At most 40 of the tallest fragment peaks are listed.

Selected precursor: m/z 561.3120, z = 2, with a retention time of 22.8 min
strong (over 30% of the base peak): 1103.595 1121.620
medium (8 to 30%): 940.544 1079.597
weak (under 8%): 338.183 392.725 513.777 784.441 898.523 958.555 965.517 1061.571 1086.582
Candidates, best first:
1. RRISGVDRY (prob. 0.90)
Mods: none | Backbone bonds with an ion: 3 of 8 | Organism: Homo sapiens | Neutral mass: 1120.609 Da
Fragment ions:
1121.620,parent
940.544,b8
338.183,y2
965.517,y8
784.441,b7
392.725,b7++

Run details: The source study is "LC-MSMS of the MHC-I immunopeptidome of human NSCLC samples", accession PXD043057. The sample comes from Homo sapiens. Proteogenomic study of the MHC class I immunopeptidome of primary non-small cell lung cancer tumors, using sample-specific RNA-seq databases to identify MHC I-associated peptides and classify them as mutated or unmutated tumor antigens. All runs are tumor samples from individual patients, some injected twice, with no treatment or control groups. The sample: material: lung tumor tissue; clinical group: non-small cell lung carcinoma; extract: MHC class I immunoprecipitation (W6/32), eluted peptides. Which protease was used? None; the peptides were measured undigested. MS instrument: orbitrap.